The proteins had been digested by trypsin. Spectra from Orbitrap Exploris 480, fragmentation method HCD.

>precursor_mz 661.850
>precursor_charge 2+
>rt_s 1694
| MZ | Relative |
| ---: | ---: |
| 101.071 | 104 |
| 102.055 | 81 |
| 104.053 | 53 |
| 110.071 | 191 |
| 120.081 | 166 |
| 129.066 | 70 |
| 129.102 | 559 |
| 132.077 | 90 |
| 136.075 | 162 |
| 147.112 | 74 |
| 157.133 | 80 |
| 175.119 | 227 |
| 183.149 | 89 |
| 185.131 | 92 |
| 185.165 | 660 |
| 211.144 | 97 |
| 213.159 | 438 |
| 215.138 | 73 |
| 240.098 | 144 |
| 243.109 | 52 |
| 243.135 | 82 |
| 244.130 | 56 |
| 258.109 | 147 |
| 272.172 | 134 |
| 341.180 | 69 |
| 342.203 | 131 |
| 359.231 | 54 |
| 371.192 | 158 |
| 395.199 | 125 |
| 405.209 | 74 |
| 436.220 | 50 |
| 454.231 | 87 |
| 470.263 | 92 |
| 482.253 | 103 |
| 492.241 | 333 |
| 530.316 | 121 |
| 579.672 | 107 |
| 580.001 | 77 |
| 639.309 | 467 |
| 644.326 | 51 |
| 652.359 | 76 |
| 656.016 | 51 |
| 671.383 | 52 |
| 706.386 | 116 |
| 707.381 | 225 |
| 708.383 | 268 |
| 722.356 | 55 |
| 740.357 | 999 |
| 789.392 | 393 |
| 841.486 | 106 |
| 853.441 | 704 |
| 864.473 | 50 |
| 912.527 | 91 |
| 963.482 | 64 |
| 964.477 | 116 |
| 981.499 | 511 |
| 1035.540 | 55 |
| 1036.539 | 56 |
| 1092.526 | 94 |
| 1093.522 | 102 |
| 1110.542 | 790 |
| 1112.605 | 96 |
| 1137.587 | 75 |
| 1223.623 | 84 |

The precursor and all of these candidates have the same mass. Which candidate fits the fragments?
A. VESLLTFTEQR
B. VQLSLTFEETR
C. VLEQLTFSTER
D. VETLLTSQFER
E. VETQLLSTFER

It is C, VLEQLTFSTER. Matched b and y ions by option: 2 for A, 3 for B, 12 for C, 2 for D and 3 for E.

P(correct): 0.99
Annotated peaks:
740.357  y6
1110.542  y9
853.441  y7
185.165  a2
981.499  y8
639.309  y5
213.159  b2
492.241  y4
175.119  y1
120.081  imm F
371.192  internal-LEQ
258.109  internal-EQ
240.098  internal-EQ-H2O
342.203  b3
964.477  y8-NH3
101.071  imm Q
482.253  y8-H2O++
1093.522  y9-NH3
1092.526  y9-H2O
470.263  b4
1223.623  y10
243.135  internal-LE
102.055  imm E
405.209  y3
215.138  internal-LT
963.482  y8-H2O